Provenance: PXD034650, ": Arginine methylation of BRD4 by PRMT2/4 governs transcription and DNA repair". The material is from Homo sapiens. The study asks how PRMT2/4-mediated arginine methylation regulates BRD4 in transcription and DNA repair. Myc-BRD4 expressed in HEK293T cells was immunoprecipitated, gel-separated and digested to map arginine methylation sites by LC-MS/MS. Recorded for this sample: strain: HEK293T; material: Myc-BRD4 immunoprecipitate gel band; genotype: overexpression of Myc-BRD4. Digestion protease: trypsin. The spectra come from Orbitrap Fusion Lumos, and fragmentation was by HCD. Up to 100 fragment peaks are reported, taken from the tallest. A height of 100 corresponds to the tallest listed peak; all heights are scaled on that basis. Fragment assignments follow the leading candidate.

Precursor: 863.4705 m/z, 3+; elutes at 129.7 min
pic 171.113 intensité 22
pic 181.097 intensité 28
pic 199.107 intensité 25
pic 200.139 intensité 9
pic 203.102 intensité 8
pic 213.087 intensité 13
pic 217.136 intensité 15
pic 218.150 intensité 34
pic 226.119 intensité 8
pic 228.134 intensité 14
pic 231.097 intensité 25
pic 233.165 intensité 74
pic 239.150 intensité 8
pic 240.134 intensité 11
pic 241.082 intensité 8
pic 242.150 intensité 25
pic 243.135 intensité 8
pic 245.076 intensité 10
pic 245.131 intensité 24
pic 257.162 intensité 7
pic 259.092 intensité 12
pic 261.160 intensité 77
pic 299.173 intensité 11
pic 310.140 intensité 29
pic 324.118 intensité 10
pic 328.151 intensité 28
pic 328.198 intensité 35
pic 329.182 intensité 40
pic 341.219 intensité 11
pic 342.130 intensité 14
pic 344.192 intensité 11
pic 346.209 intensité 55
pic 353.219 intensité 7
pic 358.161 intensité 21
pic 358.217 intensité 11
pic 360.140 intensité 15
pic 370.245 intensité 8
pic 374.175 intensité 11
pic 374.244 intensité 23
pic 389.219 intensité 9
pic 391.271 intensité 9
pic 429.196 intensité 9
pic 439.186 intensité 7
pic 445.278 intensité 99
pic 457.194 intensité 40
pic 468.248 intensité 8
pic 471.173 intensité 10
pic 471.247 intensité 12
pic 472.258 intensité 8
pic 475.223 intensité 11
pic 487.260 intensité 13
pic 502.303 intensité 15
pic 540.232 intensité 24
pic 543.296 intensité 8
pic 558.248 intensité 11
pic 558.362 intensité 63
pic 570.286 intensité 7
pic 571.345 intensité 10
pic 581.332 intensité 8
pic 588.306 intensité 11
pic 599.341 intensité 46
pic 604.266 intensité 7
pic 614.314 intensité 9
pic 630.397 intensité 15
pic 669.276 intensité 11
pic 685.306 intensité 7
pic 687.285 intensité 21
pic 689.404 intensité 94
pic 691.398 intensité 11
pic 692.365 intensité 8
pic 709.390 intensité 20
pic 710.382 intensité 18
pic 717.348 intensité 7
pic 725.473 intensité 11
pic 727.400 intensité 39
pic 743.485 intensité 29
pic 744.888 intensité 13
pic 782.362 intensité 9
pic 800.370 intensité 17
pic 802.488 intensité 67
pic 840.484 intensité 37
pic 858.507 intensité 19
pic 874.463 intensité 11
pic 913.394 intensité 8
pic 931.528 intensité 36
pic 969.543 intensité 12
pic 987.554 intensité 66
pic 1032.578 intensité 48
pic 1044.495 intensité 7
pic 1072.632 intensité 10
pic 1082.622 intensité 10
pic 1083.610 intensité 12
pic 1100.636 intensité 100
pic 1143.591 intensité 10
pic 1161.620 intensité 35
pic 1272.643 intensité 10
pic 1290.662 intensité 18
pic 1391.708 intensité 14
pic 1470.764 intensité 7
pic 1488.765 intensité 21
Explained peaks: y2 218.150 | y3 346.209 | y4 445.278 | y5 558.362 | y6 689.404 | y7 802.488 | y8 931.528 | y9 1032.578 | y10 1161.620 | y11 1290.662 | y12 1391.708 | y13 1488.765 | y13^2 744.888 | b2 261.160 | b3 374.244 | b4 502.303 | b5 630.397 | b6 743.485 | b7 858.507 | b8 987.554 | b9 1100.636 | y2-18 200.139 | y3-18 328.198 | y3-17 329.182 | y11-18 1272.643 | y13-18 1470.764 | b6-18 725.473 | b8-18 969.543 | b9-18 1082.622 | b9-17 1083.610 | a2 233.165 | internal PT-28 171.113 | internal PT-18 181.097 | internal PT 199.107 | internal TE-28 203.102 | internal TE-18 213.087 | internal IM-28 217.136 | internal VQ 228.134 | internal TE 231.097 | internal EE-18 241.082 | internal LQ 242.150 | internal EL 243.135 | internal N[Deamidated]E 245.076 | internal IM 245.131 | internal QK 257.162 | internal EE 259.092 | internal VQA 299.173 | internal PTE-18 310.140 | internal PTE 328.151 | internal IVQ 341.219 | internal TEE-18 342.130 | internal IN[Deamidated]E 358.161 | internal IMI 358.217 | internal TEE 360.140 | internal LQK 370.245 | internal EIM 374.175 | internal FLQ 389.219 | internal PTEE 457.194 | internal IN[Deamidated]EL 471.247 | internal MIVQ 472.258 | internal TEIM 475.223 | internal EIMI 487.260 | internal PTEETE 687.285
Top candidate: LFLQKIN[Deamidated]ELPTEETEIMIVQAK
Estimated confidence: near certain, 99%
Not ruled out: none in contention
Modified residues: deamidation on N7
Theoretical neutral mass: 2587.3819 Da
Bond coverage: 19 of 21
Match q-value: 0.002
Source protein: Bromodomain-containing protein 4 (BRD4, O60885)
Location: 156-177
Neutral mass: 2587.390 Da
Stretches of unproven order: L1-F2, A21-K22